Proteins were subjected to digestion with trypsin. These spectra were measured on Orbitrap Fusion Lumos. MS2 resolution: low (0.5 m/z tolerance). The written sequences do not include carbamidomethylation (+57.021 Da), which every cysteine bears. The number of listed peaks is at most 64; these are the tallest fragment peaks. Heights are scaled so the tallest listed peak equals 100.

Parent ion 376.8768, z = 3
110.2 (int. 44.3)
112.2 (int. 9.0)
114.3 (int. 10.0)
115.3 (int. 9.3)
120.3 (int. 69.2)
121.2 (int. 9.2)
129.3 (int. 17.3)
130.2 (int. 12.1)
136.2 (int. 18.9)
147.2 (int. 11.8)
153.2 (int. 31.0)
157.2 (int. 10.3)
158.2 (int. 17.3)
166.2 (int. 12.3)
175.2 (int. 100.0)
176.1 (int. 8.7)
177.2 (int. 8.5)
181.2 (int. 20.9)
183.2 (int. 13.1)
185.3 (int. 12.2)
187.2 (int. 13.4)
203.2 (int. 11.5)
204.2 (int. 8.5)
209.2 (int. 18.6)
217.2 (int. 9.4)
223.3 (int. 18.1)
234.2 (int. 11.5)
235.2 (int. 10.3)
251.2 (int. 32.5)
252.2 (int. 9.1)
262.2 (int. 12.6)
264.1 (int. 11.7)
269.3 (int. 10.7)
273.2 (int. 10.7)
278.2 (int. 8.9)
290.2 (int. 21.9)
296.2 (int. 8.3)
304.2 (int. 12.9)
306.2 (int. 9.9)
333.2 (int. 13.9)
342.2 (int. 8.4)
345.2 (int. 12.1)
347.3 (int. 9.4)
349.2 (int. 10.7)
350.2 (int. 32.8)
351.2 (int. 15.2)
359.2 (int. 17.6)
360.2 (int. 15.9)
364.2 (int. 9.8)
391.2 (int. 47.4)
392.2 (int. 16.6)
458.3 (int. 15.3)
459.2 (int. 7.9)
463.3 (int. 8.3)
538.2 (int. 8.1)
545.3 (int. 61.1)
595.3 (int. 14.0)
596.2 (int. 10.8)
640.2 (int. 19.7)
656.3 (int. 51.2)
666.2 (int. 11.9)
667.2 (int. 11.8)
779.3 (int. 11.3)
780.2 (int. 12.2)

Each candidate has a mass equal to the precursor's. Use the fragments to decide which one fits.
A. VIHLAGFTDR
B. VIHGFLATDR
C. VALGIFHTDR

(A)
The number of matched b and y ions is 13 for A, 8 for B and 4 for C.

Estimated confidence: 0.99
Fragment matches:
- y1, 175.2
- y2, 290.2
- y3, 391.2
- y4, 538.2
- y5, 595.3
- b3, 350.2
- b4, 463.3
- b6 2+, 296.2
- y2-NH3, 273.2
- H immonium, 110.2
- F immonium, 120.3
- y3 M+1, 392.2